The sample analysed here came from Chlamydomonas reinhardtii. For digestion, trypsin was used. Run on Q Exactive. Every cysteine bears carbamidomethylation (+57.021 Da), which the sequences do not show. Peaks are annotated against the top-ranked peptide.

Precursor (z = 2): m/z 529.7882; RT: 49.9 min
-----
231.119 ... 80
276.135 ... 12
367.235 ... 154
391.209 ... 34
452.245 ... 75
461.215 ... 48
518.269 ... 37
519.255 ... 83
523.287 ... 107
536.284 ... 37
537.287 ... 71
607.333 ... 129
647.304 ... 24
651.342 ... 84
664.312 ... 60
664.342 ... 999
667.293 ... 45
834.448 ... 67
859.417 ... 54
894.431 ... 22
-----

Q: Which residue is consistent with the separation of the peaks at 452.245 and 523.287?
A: Gap: 71.042 | Match: alanine (A) | Residue mass: 71.037

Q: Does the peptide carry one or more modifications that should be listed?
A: Yes, it carries cyclisation to pyroglutamate on the N-terminus.

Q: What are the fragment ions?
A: 276.135 (internal QF), 452.245 (b5), 519.255 (y5-NH3), 523.287 (b6), 536.284 (y5), 651.342 (b7), 664.342 (y7), 834.448 (y9)

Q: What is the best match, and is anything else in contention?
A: [-17.0265]-QLGIGAQFGGK (prob. 99%)

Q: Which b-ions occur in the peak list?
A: b5, b6 and b7.

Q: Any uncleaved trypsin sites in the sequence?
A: Zero.